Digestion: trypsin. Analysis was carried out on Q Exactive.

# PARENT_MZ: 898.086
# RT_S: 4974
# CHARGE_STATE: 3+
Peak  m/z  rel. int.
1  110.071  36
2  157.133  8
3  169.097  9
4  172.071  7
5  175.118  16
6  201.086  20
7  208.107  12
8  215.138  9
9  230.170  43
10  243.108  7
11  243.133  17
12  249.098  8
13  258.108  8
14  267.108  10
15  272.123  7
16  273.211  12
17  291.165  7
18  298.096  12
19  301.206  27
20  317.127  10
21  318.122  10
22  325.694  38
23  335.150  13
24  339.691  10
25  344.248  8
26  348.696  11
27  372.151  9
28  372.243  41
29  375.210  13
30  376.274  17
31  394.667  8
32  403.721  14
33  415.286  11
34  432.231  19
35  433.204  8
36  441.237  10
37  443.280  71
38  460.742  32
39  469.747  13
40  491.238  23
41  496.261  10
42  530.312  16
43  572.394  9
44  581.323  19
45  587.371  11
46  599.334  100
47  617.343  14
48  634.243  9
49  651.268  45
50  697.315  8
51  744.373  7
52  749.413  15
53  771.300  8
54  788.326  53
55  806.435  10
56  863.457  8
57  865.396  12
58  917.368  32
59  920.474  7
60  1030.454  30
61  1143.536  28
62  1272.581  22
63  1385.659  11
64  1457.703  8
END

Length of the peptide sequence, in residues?
Peptide length = 24 residues.

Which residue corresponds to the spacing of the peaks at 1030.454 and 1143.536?
Delta = 113.082; match: leucine or isoleucine (L/I) (residue mass 113.084).

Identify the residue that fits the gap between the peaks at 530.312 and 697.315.
They sit 167.003 apart, and that matches serine (S) with phosphorylation (residue mass 166.998).

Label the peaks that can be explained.
110.071 H immonium, 169.097 internal PA, 172.071 internal GGG, 175.118 y_1, 201.086 internal AE, 215.138 internal LE-CO, 230.170 intact tag, 243.108 internal AGGG, 243.133 internal LE, 249.098 internal EH-H2O, 258.108 internal GAE, 267.108 internal EH, 272.123 internal AEA, 273.211 a_1, 298.096 internal HC(cam), 301.206 b_1, 317.127 internal C(cam)GV, 318.122 y_2-NH3, 335.150 y_2, 344.248 a_2, 372.243 b_2, 394.667 y_6++, 415.286 a_3, 443.280 b_3, 491.238 y_4, 530.312 b_4, 599.334 b_5-H3PO4, 634.243 y_5-NH3, 651.268 y_5, 697.315 b_5, 771.300 y_6-NH3, 788.326 y_6, 865.396 b_7, 917.368 y_7, 1030.454 y_8, 1143.536 y_9, 1272.581 y_10, 1385.659 y_11

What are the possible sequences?
  (tmt)-AAASS(ph)PAGGGAEALELLEHC(cam)GVC(cam)R - almost certain

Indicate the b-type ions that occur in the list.
b1, b2, b3, b4, b5 and b7.

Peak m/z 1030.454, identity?
m/z 1030.454 is due to y_8, that is, the last 8 residues (LEHCGVCR), charge 1+.

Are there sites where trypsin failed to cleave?
The peptide contains none.

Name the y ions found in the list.
y1, y2, y4, y5, y6, y7, y8, y9, y10 and y11.